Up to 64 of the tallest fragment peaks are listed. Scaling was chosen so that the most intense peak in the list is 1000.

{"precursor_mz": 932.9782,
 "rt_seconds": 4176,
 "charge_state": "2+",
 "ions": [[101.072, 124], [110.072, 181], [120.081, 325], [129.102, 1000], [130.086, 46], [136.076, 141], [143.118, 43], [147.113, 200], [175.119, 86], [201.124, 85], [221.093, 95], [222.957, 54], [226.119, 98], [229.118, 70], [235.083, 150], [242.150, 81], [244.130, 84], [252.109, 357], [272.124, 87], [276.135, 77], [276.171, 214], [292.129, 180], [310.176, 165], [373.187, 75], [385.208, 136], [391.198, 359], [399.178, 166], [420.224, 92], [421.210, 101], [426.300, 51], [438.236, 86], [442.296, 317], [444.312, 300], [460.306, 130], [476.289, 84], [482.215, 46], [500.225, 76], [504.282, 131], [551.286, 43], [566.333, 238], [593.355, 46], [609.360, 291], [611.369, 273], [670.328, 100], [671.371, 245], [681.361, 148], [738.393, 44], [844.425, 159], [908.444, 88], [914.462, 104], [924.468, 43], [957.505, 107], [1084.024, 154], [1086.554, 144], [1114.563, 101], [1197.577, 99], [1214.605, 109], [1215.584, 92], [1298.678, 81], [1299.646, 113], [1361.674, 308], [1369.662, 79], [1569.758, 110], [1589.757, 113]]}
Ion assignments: 101.072: immonium Q; 120.081: immonium F; 129.102: y1-18; 130.086: y1-17; 136.076: immonium Y; 147.113: y1; 276.171: b2; 310.176: y2; 373.187: b3-18; 391.198: b3; 420.224: y3-18; 421.210: y3-17; 438.236: y3; 476.289: a4; 504.282: b4; 566.333: y4; 681.361: y5; 844.425: y6; 908.444: b7; 924.468: parent-17^2+; 957.505: y7; 1086.554: y8; 1197.577: y9-17; 1214.605: y9; 1361.674: y10
Candidates, best first:
* FKDIFQEIYDKQYK - 99%
Monoisotopic mass: 1863.9407 Da
Mass error: +0.6 ppm
Intensity explained: 48%
Bond coverage: 12 of 13
Protein: Isocitrate dehydrogenase [NADP] cytoplasmic (IDH1, O75874)
Order not shown by the fragments: F1-K2

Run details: Derived from Homo sapiens. Sample conditions: material: liver tissue; method: LC-MS/MS, Q Exactive HF. The proteins underwent trypsin digestion. Fragment ions were generated by HCD.